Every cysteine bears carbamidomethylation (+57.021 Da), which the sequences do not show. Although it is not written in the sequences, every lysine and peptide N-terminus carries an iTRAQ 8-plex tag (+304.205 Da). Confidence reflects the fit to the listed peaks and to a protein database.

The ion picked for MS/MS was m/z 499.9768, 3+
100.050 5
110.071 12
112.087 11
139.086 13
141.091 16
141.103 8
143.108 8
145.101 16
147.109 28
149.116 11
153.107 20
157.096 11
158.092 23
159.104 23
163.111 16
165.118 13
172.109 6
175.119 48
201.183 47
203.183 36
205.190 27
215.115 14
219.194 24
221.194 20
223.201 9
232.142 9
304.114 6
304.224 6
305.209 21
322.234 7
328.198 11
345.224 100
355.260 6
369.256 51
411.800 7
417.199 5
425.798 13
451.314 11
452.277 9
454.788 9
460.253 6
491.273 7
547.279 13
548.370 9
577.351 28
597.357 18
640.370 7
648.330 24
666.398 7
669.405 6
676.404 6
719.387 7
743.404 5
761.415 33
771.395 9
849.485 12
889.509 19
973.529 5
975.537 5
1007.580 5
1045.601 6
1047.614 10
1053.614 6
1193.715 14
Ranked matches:
* KLTSDLGR 0.99
Mods: only the fixed ones
Chemical formula: C51[13C]14H116N18[15N]2O19
Monoisotopic mass: 1496.9136 Da
Share of listed intensity explained: 40%
Bond coverage: 7 of 7
Precursor neutral mass: 1496.909 Da
Residues whose order the peaks leave open: none
Annotation: 175.119 = y1 | 232.142 = y2 | 345.224 = y3 | 460.253 = y4 | 547.279 = y5 | 648.330 = y6 | 761.415 = y7 | 369.256 = b1 2+ | 425.798 = b2 2+ | 577.351 = b5 2+ | 158.092 = y1-NH3 | 215.115 = y2-NH3 | 328.198 = y3-NH3 | 743.404 = y7-H2O | 304.114 = internal TSD | 417.199 = internal LTSD | 112.087 = Imm-R-NH3

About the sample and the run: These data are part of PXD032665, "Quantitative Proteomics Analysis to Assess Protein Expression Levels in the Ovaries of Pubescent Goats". This sample is of Capra hircus origin. Experimental condition: strain: Anhui white goat; material: ovary; itraq mix: prepubertal and pubertal ovaries. The protease used was trypsin. Source instrument: Q Exactive HF.